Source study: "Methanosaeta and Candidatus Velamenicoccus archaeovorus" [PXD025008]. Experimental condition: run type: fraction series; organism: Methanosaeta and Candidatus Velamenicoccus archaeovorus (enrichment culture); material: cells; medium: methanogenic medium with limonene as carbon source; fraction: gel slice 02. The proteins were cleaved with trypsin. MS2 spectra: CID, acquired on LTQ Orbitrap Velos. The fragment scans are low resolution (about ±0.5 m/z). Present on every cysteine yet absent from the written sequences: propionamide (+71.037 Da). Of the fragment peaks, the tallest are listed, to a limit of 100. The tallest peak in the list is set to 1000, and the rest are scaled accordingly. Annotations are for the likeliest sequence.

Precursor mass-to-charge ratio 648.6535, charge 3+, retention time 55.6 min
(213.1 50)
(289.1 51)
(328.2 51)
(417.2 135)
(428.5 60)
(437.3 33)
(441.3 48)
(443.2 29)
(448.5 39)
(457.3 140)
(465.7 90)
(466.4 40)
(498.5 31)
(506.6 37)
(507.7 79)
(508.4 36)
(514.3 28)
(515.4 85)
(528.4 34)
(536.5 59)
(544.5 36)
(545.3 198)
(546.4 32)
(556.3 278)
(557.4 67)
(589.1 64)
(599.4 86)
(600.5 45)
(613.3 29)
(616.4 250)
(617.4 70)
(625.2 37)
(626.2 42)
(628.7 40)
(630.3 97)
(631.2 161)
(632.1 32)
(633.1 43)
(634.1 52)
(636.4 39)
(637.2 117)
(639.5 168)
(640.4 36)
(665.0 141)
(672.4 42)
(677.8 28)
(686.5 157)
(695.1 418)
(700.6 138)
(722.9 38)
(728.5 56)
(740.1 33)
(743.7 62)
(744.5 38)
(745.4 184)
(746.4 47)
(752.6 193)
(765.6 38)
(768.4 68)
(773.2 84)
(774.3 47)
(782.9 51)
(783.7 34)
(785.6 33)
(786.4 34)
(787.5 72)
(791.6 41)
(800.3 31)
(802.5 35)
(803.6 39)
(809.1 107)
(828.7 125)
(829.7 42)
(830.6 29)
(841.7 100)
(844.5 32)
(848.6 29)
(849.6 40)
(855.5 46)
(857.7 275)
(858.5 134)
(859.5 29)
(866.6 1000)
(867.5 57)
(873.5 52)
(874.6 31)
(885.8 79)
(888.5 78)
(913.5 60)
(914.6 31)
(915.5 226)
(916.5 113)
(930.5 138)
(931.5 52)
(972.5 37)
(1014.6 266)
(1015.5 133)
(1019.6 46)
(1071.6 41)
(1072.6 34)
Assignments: 417.2 is y3 +QNR, 545.3 is y4 +Q, 616.4 is y5 +A, 745.4 is y6 +E, 873.5 is y7 +Q, 930.5 is y8 +G, 465.7 is y8 2+, 515.4 is y9 2+ +V, 695.1 is y12 2+ +PDF, 752.6 is y13 2+ +D, 809.1 is y14 2+ +L, 866.6 is y15 2+ +D, 328.2 is b3 +VID, 441.3 is b4 +L, 556.3 is b5 +D, 768.4 is b7 +PD, 915.5 is b8 +F, 1014.6 is b9 +V, 1071.6 is b10 +G, 665.0 is b12 2+ +QE, 700.6 is b13 2+ +A, 828.7 is b15 2+ +QQ, 599.4 is y5-NH3, 546.4 is y4 isotope, 557.4 is b5 isotope, 617.4 is y5 isotope, 746.4 is y6 isotope, 874.6 is y7 isotope, 916.5 is b8 isotope, 931.5 is y8 isotope, 1015.5 is b9 isotope, 1072.6 is b10 isotope
Ranking: {"VIDLDPDFVGQEAQQNR": "secure, 99%"}
Modifications: none; Elemental formula: C83H130N24O30; Monoisotopic mass: 1942.9385 Da; Explained intensity: 56%; Cleavages seen: 13 of 16; Observed mass: 1942.939 Da; Order taken from the database: V1-I2, P6-D7, N16-R17